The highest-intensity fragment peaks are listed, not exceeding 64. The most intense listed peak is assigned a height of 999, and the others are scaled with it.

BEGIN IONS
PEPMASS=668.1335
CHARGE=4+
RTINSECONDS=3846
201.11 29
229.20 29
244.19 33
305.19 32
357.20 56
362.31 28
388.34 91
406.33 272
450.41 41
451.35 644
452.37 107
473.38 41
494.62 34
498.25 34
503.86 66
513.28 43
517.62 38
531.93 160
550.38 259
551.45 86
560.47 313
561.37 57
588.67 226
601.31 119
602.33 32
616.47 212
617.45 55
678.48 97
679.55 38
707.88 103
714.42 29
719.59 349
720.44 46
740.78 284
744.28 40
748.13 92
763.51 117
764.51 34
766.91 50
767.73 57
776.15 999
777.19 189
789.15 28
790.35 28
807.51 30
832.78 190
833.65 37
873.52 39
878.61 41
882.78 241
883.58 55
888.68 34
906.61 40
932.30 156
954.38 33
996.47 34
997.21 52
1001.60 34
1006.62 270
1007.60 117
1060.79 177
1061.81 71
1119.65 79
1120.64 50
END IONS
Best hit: (+304.21)-TPLFDQIIDM(+15.99)LRVEQVK(+304.21) - 99%
PTMs: an iTRAQ 8-plex tag on the N-terminus, oxidation on M10 and an iTRAQ 8-plex tag on K17 | Chemical formula: C106[13C]14H201N29[15N]2O34S | Calculated monoisotopic mass: 2668.5083 Da | Precursor error: -1.3 ppm | Matched intensity: 73% | Bonds covered: 14 of 16 | Neutral mass: 2668.505 Da
Fragment annotation:
y10++ 776.15
y1 451.35
y9++ 719.59
b7++ 560.47
b1 406.33
b6 1006.62
y2 550.38
b12++ 882.78
y7++ 588.67
b3 616.47
y11++ 832.78
b15++ 1060.79
y6++ 531.93
b13++ 932.30
b4 763.51
b6 M+1 1007.60
y1 M+1 452.37
y3 678.48
b10++ 748.13
y2 M+1 551.45
b7 1119.65
b3 M+1 617.45
b7 M+1 1120.64
b5 878.61
y5 906.61
b12-H2O++ 873.52
y3 M+1 679.55
b4 M+1 764.51
y4 807.51

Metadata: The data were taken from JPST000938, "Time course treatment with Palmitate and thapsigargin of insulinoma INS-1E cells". Organism of origin: Rattus rattus. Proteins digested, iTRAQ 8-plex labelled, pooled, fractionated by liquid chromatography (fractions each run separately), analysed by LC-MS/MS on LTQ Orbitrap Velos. Recorded for this sample: material: INS-1E insulinoma cells; strain: INS-1E. Peptides were generated by digestion with trypsin. Instrument: LTQ Orbitrap Velos (fragmentation by CID). Fragment m/z values are accurate only to about 0.5.